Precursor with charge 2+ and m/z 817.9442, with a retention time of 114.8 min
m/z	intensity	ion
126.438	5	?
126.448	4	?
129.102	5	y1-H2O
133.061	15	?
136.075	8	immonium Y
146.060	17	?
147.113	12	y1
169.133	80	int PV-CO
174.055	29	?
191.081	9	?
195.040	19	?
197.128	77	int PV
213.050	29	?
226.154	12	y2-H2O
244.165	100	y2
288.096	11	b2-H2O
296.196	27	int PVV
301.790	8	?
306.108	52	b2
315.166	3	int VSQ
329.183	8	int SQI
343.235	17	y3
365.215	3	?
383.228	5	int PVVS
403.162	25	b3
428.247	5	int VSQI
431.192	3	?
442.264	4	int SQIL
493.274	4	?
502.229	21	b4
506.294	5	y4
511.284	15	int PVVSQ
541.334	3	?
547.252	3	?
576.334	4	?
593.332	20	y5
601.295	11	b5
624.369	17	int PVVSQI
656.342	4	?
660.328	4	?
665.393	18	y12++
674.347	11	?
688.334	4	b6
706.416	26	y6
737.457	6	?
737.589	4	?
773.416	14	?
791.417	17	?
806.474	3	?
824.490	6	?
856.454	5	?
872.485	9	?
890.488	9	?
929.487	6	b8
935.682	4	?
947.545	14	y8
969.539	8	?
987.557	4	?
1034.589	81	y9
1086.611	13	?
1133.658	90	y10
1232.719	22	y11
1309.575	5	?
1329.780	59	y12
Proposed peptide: DW(kyn)PVVSQILSYVPK (0.90)
Molecular formula: C77H119N17O22
Calculated monoisotopic mass: 1633.8716 Da
Precursor mass error: +1.4 ppm
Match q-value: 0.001
Protein match: alpha-1,2-Mannosidase (SMACR_03884, A0A8S8ZS51)
Protein's organism: Sordaria macrospora
Stretches of unproven order: D1-W2, Q7-I8

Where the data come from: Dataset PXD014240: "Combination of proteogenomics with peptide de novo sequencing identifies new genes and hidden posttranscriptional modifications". This one is from Sordaria macrospora. Sample conditions: strain: R19027 (wild type); genotype: wild type; genome: PRJNA391581; material: mycelium; time: 7 days; medium: BMM liquid medium; method: trypsin digestion, pH 8. Digest: trypsin.